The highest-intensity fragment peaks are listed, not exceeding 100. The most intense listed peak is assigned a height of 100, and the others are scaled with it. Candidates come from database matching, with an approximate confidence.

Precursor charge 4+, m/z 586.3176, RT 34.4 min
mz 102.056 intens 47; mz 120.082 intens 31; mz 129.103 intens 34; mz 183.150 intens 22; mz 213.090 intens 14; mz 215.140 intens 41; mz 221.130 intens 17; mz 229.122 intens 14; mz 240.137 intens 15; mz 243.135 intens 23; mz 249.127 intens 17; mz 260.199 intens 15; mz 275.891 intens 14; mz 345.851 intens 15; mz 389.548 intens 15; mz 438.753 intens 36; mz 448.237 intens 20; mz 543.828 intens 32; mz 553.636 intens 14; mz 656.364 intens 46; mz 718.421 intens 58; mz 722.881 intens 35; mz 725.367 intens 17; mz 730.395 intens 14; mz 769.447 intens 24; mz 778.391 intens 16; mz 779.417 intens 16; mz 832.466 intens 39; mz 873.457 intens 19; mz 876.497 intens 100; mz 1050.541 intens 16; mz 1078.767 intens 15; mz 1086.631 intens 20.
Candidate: KEILDGLEEDNPLPDTFRIK
Est. probability: 90%
Chemical formula: C104H168N26O35
Error: +10.6 ppm
Intensity explained: 66%
Cleavages seen: 6 of 19
Source protein: Cell division protein FtsX (SAMN02745219_00568, A0A1M6C247)
Position in protein: 110-129
Order not fixed by the main ion series: K1-G6, E9-N11, P12-L13, P14-R18, I19-K20
Peak identities:
  260.199 y(2)+
  876.497 y(7)+
  438.753 y(7)++
  1086.631 y(9)+
  543.828 y(9)++
  722.881 y(12)++
  656.364 b(6)+
  769.447 b(7)+
  129.103 y(1)-H2O+
  778.391 y(13)-H2O++
  240.137 b(2)-H2O+
  725.367 b(13)-NH3++
  215.140 int EI-CO
  221.130 int TF-CO
  243.135 int EI
  249.127 int TF
  730.395 int PDTFRI
  102.056 imm E
  120.082 imm F

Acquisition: Source species: Desulfofundulus sp. TPOSR. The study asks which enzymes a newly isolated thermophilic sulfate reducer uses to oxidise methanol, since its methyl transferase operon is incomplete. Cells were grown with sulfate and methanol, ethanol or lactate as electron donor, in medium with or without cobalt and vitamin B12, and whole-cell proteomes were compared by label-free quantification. Sample conditions: strain: TPOSR (DSM 110707); genome: GCF_011393055.1; material: cells; time: mid-exponential phase. Protease: trypsin. The fragmentation method was HCD, and the measurements were made on Orbitrap Exploris 480.